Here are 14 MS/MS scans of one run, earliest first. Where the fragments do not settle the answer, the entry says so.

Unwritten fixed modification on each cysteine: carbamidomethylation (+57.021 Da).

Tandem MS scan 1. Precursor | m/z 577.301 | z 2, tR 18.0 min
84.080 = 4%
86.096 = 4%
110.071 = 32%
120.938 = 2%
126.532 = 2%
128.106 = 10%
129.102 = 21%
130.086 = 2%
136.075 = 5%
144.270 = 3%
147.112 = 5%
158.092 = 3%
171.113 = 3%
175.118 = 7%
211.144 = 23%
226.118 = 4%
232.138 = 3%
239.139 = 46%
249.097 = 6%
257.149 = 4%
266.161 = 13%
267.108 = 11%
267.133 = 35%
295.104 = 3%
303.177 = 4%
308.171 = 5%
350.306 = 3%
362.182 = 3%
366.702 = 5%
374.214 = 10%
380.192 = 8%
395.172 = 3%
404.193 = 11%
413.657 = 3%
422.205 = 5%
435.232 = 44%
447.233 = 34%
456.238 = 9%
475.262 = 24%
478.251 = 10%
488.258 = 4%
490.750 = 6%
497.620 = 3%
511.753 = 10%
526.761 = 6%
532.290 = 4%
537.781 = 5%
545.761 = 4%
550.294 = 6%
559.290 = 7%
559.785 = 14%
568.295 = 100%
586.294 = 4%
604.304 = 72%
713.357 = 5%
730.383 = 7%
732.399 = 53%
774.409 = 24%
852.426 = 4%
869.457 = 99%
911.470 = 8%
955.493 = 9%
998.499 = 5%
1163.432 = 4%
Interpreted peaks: none made
Assignment: none found
Measured neutral mass: 1152.587 Da

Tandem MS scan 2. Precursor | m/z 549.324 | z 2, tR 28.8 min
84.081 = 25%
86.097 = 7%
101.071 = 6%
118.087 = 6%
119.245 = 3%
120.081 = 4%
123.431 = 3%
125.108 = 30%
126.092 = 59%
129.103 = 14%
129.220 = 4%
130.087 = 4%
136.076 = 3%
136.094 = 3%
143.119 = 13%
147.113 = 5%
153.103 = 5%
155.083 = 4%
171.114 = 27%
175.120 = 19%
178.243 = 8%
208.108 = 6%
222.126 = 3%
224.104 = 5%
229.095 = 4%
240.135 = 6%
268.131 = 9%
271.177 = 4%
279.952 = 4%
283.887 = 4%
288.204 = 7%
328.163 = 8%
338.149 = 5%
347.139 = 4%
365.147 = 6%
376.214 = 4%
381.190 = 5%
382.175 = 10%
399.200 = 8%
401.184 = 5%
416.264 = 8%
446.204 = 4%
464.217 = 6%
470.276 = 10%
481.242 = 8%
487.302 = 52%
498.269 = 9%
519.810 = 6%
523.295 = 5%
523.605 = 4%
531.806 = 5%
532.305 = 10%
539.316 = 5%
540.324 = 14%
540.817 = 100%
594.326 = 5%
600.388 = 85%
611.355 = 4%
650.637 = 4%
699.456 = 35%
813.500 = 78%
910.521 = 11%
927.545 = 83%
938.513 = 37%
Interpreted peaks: 175.120 y1 | 288.204 y2 | 416.264 y3 | 487.302 y4 | 600.388 y5 | 699.456 y6 | 813.500 y7 | 927.545 y8 | 171.114 b1 | 399.200 b3 | 498.269 b4 | 611.355 b5 | 271.177 y2-NH3 | 470.276 y4-NH3 | 910.521 y8-NH3 | 268.131 b2-NH3 | 381.190 b3-H2O | 382.175 b3-NH3 | 481.242 b4-NH3 | 594.326 b5-NH3 | 143.119 a1 | 540.324 precursor-H2O^2 | 540.817 precursor-NH3^2 | 229.095 int NN | 328.163 int NNV | 84.081 immonium K-NH3 | 86.097 immonium L/I | 101.071 immonium Q
Assignment: (+42.01)-KNNVIAQLR
Probability correct: 90%
Close rivals: none
PTMs: acetylation on the N-terminus
Elemental formula: C47H84N16O14
Calculated monoisotopic mass: 1096.6353 Da
Measured neutral mass: 1096.633 Da

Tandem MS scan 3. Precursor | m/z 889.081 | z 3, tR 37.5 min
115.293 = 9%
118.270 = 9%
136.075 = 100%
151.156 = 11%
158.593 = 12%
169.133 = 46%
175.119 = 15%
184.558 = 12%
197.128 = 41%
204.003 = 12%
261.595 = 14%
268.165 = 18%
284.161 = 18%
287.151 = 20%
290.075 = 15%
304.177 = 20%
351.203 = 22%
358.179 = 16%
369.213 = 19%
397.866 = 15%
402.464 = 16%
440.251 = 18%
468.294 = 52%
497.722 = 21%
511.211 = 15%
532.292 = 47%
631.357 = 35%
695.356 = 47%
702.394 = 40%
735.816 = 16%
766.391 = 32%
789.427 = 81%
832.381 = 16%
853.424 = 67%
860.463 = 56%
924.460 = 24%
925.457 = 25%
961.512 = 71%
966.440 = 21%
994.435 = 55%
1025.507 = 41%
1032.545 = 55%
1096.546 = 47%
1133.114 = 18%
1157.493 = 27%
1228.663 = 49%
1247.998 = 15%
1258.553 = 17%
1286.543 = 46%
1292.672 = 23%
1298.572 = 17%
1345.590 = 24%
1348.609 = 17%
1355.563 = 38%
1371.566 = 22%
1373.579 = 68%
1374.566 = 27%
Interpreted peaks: 175.119 y1 | 532.292 y4 | 695.356 y5 | 766.391 y6 | 853.424 y7 | 924.460 y8 | 1025.507 y9 | 1096.546 y10 | 1292.672 y12 | 304.177 b2 | 994.435 b8 | 497.722 b8^2 | 1157.493 b9 | 1286.543 b10 | 1373.579 b11 | 735.816 b12^2 | 468.294 y4-CH4SO | 631.357 y5-CH4SO | 702.394 y6-CH4SO | 789.427 y7-CH4SO | 860.463 y8-CH4SO | 961.512 y9-CH4SO | 1032.545 y10-CH4SO | 1228.663 y12-CH4SO | 966.440 y17-NH3^2 | 287.151 b2-NH3 | 1355.563 b11-H2O | 1258.553 a10 | 169.133 int PV-CO | 197.128 int PV | 268.165 int PVA | 284.161 int SPV | 358.179 int PLM(+15.99) | 369.213 int PVAT | 440.251 int PVATA | 136.075 immonium Y | 925.457 y8 13C
Assignment: FRP(+15.99)NEGNYYESPVATASAYPLM(+15.99)R
Probability correct: 65%
Close rivals: none
Measured neutral mass: 2664.221 Da

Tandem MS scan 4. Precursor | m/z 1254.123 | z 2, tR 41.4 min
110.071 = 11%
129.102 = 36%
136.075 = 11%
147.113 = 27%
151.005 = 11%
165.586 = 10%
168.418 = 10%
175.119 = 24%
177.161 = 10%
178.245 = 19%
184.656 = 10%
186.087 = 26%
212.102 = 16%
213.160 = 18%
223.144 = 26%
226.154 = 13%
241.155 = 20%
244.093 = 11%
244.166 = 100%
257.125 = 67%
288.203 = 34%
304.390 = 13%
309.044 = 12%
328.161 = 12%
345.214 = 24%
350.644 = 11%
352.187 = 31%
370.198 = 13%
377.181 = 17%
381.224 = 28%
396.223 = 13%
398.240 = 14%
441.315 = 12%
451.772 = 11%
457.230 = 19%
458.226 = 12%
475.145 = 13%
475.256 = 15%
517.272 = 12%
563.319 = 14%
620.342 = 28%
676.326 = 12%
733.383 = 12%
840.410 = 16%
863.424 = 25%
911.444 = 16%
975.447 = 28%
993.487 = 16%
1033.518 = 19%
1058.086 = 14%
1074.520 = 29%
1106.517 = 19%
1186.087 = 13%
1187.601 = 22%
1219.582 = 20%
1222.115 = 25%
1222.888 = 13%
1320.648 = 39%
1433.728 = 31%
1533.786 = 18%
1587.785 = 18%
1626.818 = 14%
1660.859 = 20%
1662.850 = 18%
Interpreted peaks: 147.113 y1 | 244.166 y2 | 345.214 y3 | 563.319 y5 | 620.342 y6 | 863.424 y9 | 1106.517 y11 | 1320.648 y13 | 1433.728 y14 | 1660.859 y17 | 241.155 b2 | 370.198 b3 | 457.230 b4 | 975.447 b9 | 1074.520 b10 | 1187.601 b11 | 129.102 y1-H2O | 226.154 y2-H2O | 398.240 y4-H2O | 223.144 b2-H2O | 352.187 b3-H2O | 840.410 b8-CH4SO | 911.444 b9-CH4SO | 1626.818 b15-H2O | 213.160 a2 | 1222.115 precursor-CH4SO^2 | 244.093 int NE | 377.181 int GFAT | 458.226 int TLNE
Assignment: (+26.02)-ITESM(+15.99)DKGAVITLNEGGEGFATPK
Probability correct: 90%
Close rivals: none
PTMs: an acetaldehyde adduct on the N-terminus and oxidation on M5
Calculated monoisotopic mass: 2506.2261 Da
Measured neutral mass: 2506.231 Da

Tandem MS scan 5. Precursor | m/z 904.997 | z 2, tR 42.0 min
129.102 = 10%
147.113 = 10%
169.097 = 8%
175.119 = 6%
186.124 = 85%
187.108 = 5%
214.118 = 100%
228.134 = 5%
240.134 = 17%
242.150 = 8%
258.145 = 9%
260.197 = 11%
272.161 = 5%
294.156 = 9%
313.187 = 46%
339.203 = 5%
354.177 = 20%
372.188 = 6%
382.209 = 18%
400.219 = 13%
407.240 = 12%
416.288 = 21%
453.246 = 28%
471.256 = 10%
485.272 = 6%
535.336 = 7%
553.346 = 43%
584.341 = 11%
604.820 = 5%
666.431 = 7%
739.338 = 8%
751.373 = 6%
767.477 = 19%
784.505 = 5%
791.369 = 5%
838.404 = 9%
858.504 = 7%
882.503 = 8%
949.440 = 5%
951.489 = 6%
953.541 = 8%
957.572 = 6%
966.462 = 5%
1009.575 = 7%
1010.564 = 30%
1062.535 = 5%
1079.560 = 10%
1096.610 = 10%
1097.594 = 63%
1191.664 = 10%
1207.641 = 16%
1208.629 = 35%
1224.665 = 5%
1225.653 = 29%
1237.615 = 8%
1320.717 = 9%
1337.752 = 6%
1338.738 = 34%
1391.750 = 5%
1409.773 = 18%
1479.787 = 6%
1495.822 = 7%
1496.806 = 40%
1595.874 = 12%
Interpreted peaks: 147.113 y1 | 260.197 y2 | 416.288 y4 | 553.346 y5 | 666.431 y6 | 767.477 y7 | 882.503 y8 | 953.541 y9 | 1010.564 y10 | 1097.594 y11 | 1225.653 y12 | 1338.738 y13 | 1409.773 y14 | 1496.806 y15 | 1595.874 y16 | 214.118 b2 | 313.187 b3 | 400.219 b4 | 471.256 b5 | 584.341 b6 | 129.102 y1-H2O | 1207.641 y12-H2O | 1208.629 y12-NH3 | 604.820 y12-NH3^2 | 1320.717 y13-H2O | 1479.787 y15-NH3 | 382.209 b4-H2O | 453.246 b5-H2O | 186.124 a2 | 169.097 int VS-H2O | 187.108 int VS | 240.134 int VSA-H2O | 242.150 int LQ | 258.145 int VSA | 272.161 int SAL | 294.156 int HGV | 407.240 int IHGV
Assignment: NVVSALQSGAN(+0.98)TIHGVLK
Probability correct: 99%
Close rivals: none
PTMs: deamidation on N11
Elemental formula: C78H133N23O26
Calculated monoisotopic mass: 1807.9792 Da
Measured neutral mass: 1807.979 Da

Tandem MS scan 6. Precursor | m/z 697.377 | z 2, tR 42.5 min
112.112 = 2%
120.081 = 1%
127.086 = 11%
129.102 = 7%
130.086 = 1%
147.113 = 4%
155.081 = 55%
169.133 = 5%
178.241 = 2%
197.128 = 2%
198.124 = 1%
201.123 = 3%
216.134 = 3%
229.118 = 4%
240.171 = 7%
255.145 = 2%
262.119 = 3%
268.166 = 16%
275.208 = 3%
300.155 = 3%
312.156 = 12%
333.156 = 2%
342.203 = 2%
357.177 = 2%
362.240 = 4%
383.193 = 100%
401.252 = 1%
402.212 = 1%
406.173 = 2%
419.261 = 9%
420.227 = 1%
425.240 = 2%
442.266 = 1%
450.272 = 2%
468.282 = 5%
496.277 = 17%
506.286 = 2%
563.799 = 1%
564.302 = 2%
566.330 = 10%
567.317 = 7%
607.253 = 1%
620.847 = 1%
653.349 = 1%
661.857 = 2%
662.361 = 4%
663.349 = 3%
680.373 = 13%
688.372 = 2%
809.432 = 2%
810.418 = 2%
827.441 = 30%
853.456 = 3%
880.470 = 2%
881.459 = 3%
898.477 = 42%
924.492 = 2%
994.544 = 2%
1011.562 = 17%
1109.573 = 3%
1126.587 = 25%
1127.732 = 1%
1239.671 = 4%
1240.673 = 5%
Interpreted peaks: 147.113 y1 | 275.208 y2 | 362.240 y3 | 419.261 y4 | 566.330 y5 | 680.373 y6 | 827.441 y7 | 898.477 y8 | 1011.562 y9 | 506.286 y9^2 | 1126.587 y10 | 563.799 y10^2 | 1239.671 y11 | 155.081 b2 | 268.166 b3 | 383.193 b4 | 496.277 b5 | 567.317 b6 | 129.102 y1-H2O | 130.086 y1-NH3 | 401.252 y4-H2O | 662.361 y6-H2O | 663.349 y6-NH3 | 809.432 y7-H2O | 880.470 y8-H2O | 881.459 y8-NH3 | 994.544 y9-NH3 | 1109.573 y10-NH3 | 810.418 b8-H2O | 127.086 a2 | 240.171 a3 | 468.282 a5 | 688.372 precursor-H2O^2 | 198.124 int SK-H2O | 201.123 int LD-CO | 216.134 int SK | 229.118 int LD | 262.119 int FN | 300.155 int DLA | 333.156 int AFN | 342.203 int LDL | 406.173 int NFGS | 420.227 int FGSK | 120.081 immonium F | 564.302 y10^2 13C | 1240.673 y11 13C
Assignment: (+26.02)-AGLDLAFNFGSKK
Probability correct: 90%
Close rivals: none
PTMs: an acetaldehyde adduct on the N-terminus
Calculated monoisotopic mass: 1392.7402 Da
Measured neutral mass: 1392.739 Da

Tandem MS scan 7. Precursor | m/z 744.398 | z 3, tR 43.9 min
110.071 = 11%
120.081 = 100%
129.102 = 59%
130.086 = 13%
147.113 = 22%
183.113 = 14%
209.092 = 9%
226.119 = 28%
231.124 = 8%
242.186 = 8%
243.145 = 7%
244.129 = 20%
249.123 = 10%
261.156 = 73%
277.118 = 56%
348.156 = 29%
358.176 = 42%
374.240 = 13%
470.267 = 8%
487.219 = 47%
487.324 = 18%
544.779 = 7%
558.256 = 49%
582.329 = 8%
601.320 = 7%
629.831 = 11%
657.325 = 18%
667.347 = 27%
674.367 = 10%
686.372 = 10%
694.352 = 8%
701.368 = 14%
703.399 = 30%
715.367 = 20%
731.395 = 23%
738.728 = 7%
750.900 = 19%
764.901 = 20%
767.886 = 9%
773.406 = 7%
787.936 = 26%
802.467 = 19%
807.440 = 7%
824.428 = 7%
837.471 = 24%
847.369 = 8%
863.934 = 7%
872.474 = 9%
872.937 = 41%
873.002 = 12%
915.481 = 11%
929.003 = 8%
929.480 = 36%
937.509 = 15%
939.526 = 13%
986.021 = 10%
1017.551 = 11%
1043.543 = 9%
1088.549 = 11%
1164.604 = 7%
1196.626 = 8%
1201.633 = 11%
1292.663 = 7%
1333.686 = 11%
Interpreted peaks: 147.113 y1 | 261.156 y2 | 374.240 y3 | 487.324 y4 | 703.399 y6 | 802.467 y7 | 939.526 y8 | 470.267 y8^2 | 1196.626 y10 | 1333.686 y11 | 667.347 y11^2 | 731.395 y12^2 | 787.936 y13^2 | 837.471 y14^2 | 937.509 y16^2 | 674.367 y17^3 | 358.176 b3 | 487.219 b4 | 558.256 b5 | 657.325 b6 | 1164.604 b10 | 1292.663 b11 | 715.367 b12^2 | 764.901 b13^2 | 872.937 b15^2 | 929.480 b16^2 | 986.021 b17^2 | 129.102 y1-H2O | 130.086 y1-NH3 | 243.145 y2-H2O | 244.129 y2-NH3 | 686.372 y6-NH3 | 929.003 y16-NH3^2 | 1017.551 b9-H2O | 863.934 b15-H2O^2 | 183.113 a2 | 738.728 precursor-NH3^3 | 242.186 int LK | 249.123 int FE-CO | 277.118 int FE | 348.156 int FEA | 110.071 immonium H | 120.081 immonium F
Assignment: (-18.01)-EVFEAVLKHEQHVTDLINK
Probability correct: 75%
Close rivals: none
Measured neutral mass: 2230.172 Da

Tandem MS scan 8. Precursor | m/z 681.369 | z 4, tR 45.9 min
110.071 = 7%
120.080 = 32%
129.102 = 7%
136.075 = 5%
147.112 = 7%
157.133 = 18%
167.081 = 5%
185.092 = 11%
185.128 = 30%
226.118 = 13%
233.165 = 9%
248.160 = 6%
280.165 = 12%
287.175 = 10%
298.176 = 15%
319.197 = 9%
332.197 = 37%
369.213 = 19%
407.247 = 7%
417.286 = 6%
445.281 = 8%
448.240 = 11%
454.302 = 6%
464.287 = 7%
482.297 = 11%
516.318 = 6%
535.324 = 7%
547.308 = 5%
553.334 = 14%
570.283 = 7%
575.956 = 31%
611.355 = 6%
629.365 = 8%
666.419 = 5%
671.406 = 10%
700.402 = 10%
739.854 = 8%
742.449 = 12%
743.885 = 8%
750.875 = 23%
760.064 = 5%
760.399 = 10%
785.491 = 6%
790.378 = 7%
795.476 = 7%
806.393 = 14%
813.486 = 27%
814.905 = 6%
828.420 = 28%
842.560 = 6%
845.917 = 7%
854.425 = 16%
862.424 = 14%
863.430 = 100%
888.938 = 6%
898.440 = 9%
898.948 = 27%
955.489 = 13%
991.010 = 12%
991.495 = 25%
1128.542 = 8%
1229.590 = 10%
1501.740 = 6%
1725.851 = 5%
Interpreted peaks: 147.112 y1 | 248.160 y2 | 319.197 y3 | 448.240 y4 | 547.308 y5 | 828.420 y8 | 1128.542 y10 | 1229.590 y11 | 750.875 y14^2 | 814.905 y15^2 | 1725.851 y16 | 863.430 y16^2 | 575.956 y16^3 | 898.948 y17^2 | 955.489 y18^2 | 991.010 y19^2 | 760.064 y22^3 | 185.128 b2 | 332.197 b3 | 445.281 b4 | 629.365 b6 | 742.449 b7 | 813.486 b8 | 129.102 y1-H2O | 806.393 y15-NH3^2 | 854.425 y16-H2O^2 | 611.355 b6-H2O | 795.476 b8-H2O | 157.133 a2 | 417.286 a4 | 785.491 a8 | 167.081 int PS-H2O | 185.092 int PS | 226.118 int PQ | 280.165 int LPS-H2O | 298.176 int LPS | 369.213 int PSLA | 482.297 int PSLAL | 553.334 int PSLALA | 110.071 immonium H | 120.080 immonium F | 760.399 y22^3 13C
Assignment: LAFLPSLALAPQGTITH(+15.99)FGSHVEATK
Probability correct: 50%
Close rivals: LAFLPSLALAPQGTITHFGSH(+15.99)VEATK (10%)
Same sequence; the site is what is uncertain.
Measured neutral mass: 2721.447 Da

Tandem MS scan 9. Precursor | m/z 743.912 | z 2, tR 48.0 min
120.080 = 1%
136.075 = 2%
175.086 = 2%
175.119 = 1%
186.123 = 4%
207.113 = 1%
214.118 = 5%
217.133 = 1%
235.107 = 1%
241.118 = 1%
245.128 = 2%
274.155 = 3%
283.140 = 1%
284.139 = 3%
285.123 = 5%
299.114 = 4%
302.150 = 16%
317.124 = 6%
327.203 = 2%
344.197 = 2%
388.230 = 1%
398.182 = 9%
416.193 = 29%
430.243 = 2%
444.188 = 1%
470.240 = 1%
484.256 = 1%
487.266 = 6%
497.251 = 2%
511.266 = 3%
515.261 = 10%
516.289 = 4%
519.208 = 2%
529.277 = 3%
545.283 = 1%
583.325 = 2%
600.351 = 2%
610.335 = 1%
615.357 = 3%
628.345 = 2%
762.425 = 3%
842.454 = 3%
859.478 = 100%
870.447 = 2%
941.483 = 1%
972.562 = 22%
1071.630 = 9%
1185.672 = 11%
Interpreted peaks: 175.119 y1 | 388.230 y4 | 516.289 y6 | 615.357 y7 | 762.425 y8 | 859.478 y9 | 430.243 y9^2 | 972.562 y10 | 1071.630 y11 | 1185.672 y12 | 302.150 b2 | 416.193 b3 | 515.261 b4 | 628.345 b5 | 842.454 y9-NH3 | 284.139 b2-H2O | 398.182 b3-H2O | 497.251 b4-H2O | 610.335 b5-H2O | 274.155 a2 | 487.266 a4 | 600.351 a5 | 186.123 int NV-CO | 214.118 int NV | 217.133 int PF-CO | 245.128 int PF | 317.124 int W(+15.99)N | 327.203 int NVI | 344.197 int PFV | 529.277 int W(+15.99)NVI | 120.080 immonium F
Assignment: VW(+15.99)NVIPFVGAGVGR
Probability correct: 75%
Close rivals: none
Measured neutral mass: 1485.809 Da

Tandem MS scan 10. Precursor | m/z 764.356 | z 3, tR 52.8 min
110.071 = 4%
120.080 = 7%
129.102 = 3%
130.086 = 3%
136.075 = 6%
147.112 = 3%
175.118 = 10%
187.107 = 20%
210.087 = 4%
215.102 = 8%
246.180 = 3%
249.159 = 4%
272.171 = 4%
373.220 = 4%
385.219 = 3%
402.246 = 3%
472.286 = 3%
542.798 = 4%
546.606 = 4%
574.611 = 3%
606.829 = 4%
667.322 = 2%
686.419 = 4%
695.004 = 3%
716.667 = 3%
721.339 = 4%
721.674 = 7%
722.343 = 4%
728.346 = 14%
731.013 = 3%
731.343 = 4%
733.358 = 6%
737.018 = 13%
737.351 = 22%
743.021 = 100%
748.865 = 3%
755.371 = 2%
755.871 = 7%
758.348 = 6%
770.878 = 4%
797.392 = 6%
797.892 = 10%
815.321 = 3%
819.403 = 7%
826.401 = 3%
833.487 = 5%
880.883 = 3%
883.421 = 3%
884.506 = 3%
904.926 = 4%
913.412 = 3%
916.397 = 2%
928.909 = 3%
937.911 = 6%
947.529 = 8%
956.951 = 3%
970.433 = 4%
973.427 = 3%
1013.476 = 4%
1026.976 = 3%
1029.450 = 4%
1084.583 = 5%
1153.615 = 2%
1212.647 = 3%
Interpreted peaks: none made
Assignment: no reliable match
Measured neutral mass: 2290.046 Da

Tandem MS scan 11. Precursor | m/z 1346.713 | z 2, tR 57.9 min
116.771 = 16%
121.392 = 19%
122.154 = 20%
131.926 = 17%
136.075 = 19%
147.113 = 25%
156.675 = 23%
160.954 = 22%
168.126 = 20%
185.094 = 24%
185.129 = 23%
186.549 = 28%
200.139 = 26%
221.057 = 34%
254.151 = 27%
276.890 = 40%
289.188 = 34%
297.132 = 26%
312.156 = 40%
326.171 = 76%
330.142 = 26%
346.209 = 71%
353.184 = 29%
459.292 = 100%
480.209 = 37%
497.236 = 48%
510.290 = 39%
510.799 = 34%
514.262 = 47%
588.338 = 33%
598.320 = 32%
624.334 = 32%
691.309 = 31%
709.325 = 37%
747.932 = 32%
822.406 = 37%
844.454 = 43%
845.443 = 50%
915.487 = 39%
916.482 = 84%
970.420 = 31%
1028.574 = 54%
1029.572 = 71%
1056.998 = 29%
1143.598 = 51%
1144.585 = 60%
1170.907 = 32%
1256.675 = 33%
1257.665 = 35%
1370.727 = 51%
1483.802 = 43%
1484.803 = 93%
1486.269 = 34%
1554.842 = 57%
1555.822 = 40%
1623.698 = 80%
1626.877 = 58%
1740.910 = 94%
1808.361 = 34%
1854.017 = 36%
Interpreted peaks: 147.113 y1 | 289.188 y3 | 346.209 y4 | 459.292 y5 | 844.454 y8 | 915.487 y9 | 1028.574 y10 | 1143.598 y11 | 1256.675 y12 | 1370.727 y13 | 1483.802 y14 | 1554.842 y15 | 1740.910 y17 | 1854.017 y18 | 185.129 b2 | 514.262 b5 | 200.139 y2-H2O | 497.236 b5-NH3 | 822.406 b8-NH3 | 326.171 int PDL | 330.142 int TNN
Assignment: ALTNNPDLLN(+0.98)AALNIDIAEQQLGAAK
Probability correct: 35%
Close rivals: ALTNNPDLLNAALNIDIAEQQ(+0.98)LGAAK (25%); ALTNNPDLLNAALN(+0.98)IDIAEQQLGAAK (20%)
Same sequence; the site is what is uncertain.
Measured neutral mass: 2691.411 Da

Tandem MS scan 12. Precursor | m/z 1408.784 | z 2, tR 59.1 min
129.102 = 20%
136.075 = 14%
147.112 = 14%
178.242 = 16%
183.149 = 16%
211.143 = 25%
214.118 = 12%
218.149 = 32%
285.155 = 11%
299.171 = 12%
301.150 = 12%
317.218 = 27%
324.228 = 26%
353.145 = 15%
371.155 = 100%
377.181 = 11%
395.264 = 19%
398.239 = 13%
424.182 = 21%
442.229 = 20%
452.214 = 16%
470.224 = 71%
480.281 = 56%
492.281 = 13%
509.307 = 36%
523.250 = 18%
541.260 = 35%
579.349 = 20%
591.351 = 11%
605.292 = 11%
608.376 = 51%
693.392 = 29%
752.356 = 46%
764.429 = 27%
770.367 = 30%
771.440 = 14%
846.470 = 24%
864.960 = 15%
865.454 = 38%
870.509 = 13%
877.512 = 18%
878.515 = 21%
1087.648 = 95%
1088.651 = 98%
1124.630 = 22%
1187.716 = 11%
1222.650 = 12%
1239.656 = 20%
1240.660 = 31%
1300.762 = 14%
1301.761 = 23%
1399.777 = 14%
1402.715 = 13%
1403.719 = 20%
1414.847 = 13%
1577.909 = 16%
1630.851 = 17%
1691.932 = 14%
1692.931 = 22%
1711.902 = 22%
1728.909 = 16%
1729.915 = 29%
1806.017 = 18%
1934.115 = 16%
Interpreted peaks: 147.112 y1 | 218.149 y2 | 317.218 y3 | 480.281 y4 | 579.349 y5 | 693.392 y6 | 764.429 y7 | 877.512 y8 | 1087.648 y10 | 1300.762 y12 | 1691.932 y15 | 846.470 y15^2 | 214.118 b3 | 1240.660 b12 | 1403.719 b13 | 1630.851 b15 | 1729.915 b16 | 865.454 b16^2 | 129.102 y1-H2O | 1222.650 b12-H2O | 1711.902 b16-H2O | 1399.777 precursor-H2O^2 | 285.155 int ANV | 299.171 int VAQ | 301.150 int AQT | 324.228 int PIL | 377.181 int NVY | 395.264 int PILA | 398.239 int LANV | 509.307 int PILAN | 608.376 int PILANV | 136.075 immonium Y | 1088.651 y10 13C | 1692.931 y15 13C
Assignment: GGVDVAQTLK(+43.01)LDYINVPILANVYVAK
Probability correct: 30%
Close rivals: none
Measured neutral mass: 2815.553 Da

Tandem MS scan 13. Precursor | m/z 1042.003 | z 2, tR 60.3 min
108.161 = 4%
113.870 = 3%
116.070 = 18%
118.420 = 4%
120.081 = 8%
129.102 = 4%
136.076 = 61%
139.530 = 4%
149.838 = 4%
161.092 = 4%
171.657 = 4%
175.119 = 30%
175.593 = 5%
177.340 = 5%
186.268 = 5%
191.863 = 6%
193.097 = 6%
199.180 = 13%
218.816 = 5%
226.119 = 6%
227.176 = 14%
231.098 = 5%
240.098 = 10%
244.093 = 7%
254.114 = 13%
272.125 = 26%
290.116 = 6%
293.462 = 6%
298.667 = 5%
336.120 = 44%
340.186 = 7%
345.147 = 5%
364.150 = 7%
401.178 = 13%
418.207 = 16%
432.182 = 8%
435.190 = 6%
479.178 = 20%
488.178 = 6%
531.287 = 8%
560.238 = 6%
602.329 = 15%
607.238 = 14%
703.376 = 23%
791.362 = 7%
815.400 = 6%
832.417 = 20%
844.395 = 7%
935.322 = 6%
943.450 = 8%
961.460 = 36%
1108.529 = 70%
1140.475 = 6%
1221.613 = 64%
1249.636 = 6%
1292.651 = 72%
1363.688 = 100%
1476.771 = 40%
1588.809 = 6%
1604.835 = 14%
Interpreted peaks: 175.119 y1 | 418.207 y3 | 531.287 y4 | 602.329 y5 | 703.376 y6 | 832.417 y7 | 961.460 y8 | 1108.529 y9 | 1221.613 y10 | 1292.651 y11 | 1363.688 y12 | 1476.771 y13 | 1604.835 y14 | 336.120 b3 | 479.178 b4 | 607.238 b5 | 791.362 b7 | 401.178 y3-NH3 | 943.450 y8-H2O | 231.098 int ET | 244.093 int NE | 254.114 int E(+14.02)Q-H2O | 272.125 int E(+14.02)Q | 364.150 int GYE(+14.02) | 435.190 int YE(+14.02)Q | 120.081 immonium F | 136.076 immonium Y
Assignment: DGYE(+14.02)QIAALFEETAINER
Probability correct: 90%
Close rivals: none
PTMs: methylation on E4
Elemental formula: C91H139N23O33
Calculated monoisotopic mass: 2081.9906 Da
Measured neutral mass: 2081.991 Da

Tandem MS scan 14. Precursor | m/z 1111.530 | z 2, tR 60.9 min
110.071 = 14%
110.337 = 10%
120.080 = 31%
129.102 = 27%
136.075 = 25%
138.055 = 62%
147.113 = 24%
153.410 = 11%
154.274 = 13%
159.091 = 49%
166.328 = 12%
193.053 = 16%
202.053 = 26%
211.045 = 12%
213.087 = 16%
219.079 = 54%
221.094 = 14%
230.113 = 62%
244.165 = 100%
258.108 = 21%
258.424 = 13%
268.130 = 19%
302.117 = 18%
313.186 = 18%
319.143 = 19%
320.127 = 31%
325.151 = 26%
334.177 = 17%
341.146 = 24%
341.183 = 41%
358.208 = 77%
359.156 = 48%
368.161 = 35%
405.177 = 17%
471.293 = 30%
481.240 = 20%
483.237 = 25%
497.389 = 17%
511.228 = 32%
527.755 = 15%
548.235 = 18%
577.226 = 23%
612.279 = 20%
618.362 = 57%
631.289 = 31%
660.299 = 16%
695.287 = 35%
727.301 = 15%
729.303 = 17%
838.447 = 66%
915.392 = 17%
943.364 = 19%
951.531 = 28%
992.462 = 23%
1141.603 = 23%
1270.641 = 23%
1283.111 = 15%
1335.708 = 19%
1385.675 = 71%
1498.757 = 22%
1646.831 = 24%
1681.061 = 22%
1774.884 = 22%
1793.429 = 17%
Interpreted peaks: 147.113 y1 | 244.165 y2 | 358.208 y3 | 471.293 y4 | 618.362 y5 | 838.447 y7 | 951.531 y8 | 1141.603 y9 | 1270.641 y10 | 1385.675 y11 | 1498.757 y12 | 1774.884 y14 | 219.079 b2 | 320.127 b3 | 577.226 b5 | 129.102 y1-H2O | 341.183 y3-NH3 | 302.117 b3-H2O | 660.299 b6-CH4SO | 221.094 int GY | 230.113 int TQ | 258.108 int QE | 334.177 int LGY | 341.146 int TQE-H2O | 359.156 int TQE | 368.161 int GYF | 405.177 int QEF | 548.235 int IDEW(+3.99) | 120.080 immonium F | 136.075 immonium Y | 159.091 immonium W
Assignment: AM(+15.99)TQEFIDEW(+3.99)LGYFINPK
Probability correct: 90%
Close rivals: none
PTMs: oxidation on M2 and oxidation to kynurenine on W10
Elemental formula: C103H148N22O31S
Calculated monoisotopic mass: 2221.0402 Da
Measured neutral mass: 2221.045 Da

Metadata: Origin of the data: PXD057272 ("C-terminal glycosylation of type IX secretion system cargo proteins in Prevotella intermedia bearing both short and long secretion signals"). In terms of species, the sample is from Prevotella intermedia ATCC 25611 = DSM 20706. Sample details: strain: ATCC 25611; medium: brain-heart infusion and tryptic soy broth with hemin, vitamin K and cysteine; time: 24 h growth. enzyme=trypsin. Source instrument: Orbitrap Fusion Lumos.